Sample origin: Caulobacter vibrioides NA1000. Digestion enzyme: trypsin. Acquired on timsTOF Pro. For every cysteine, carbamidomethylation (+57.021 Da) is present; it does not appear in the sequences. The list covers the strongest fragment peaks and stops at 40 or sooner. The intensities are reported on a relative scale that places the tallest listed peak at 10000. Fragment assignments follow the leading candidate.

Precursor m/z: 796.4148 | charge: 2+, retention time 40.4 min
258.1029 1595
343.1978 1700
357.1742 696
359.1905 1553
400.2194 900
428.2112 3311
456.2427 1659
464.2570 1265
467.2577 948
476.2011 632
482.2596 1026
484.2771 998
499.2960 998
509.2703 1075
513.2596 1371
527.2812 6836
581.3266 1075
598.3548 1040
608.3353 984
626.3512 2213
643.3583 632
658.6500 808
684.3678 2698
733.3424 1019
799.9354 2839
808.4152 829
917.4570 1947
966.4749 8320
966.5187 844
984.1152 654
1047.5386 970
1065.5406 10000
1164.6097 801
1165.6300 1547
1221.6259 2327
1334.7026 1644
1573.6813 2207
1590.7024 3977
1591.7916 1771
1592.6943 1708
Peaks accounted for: 357.1742 internal-ADLG, 400.2194 a5, 428.2112 b5, 464.2570 y4, 476.2011 internal-CALM, 509.2703 b6-18, 527.2812 b6, 598.3548 a7, 608.3353 b7-18, 626.3512 b7, 808.4152 y7, 966.4749 y9, 1047.5386 y10-18, 1065.5406 y10, 1164.6097 y11, 1221.6259 y12, 1334.7026 y13
Putative peptide: AADLGVVGTCALMVSK - 0.90
PTMs: only the fixed ones | Theoretical neutral mass: 1590.8109 Da | Intensity explained: 55% | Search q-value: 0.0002 | Species: Caulobacter vibrioides | Precursor neutral mass: 1590.815 Da | Termini: one end was not made by the enzyme